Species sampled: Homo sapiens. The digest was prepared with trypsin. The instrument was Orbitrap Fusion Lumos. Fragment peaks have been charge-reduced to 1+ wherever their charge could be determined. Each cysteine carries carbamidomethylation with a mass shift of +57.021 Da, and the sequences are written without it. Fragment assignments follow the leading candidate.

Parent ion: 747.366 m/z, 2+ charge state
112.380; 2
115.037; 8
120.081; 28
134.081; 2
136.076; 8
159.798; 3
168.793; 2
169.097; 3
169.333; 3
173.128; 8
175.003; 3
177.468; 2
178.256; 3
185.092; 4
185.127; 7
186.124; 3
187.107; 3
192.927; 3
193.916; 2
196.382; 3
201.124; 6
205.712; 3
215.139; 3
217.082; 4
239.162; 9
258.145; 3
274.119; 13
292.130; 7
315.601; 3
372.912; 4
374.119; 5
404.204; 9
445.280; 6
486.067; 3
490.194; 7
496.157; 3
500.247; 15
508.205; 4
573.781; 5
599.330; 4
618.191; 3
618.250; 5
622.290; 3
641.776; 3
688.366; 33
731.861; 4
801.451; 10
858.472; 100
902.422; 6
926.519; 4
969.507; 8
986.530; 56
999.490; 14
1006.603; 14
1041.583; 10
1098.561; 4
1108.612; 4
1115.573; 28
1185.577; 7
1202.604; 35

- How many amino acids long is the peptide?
  13 residues long.

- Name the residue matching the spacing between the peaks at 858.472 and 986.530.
  Here the gap is 128.058, a match for glutamine (Q) with its residue mass of 128.059.

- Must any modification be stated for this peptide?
  Yes. To report: a heavy SILAC label on R13.

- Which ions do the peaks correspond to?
  120.081 -> immonium F | 185.127 -> y1 | 217.082 -> internal SE | 274.119 -> b3-H2O | 292.130 -> b3 | 445.280 -> y3 | 490.194 -> b5-H2O | 508.205 -> b5 | 618.250 -> b6-H2O | 688.366 -> y5 | 801.451 -> y6 | 858.472 -> y7 | 969.507 -> y8-NH3 | 986.530 -> y8 | 1115.573 -> y9 | 1185.577 -> y10-NH3 | 1202.604 -> y10

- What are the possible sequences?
  1. GSFSEQGINEFLR(+10.01) (0.99)

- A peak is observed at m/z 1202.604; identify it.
  Peak at m/z 1202.604, assigned y10: the last 10 residues (SEQGINEFLR), charge 1+.

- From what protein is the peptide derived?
  Protein disulfide-isomerase A6 (PDIA6, Q15084), residues 374 to 386.

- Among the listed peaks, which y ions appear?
  y1, y3, y5, y6, y7, y8, y9 and y10.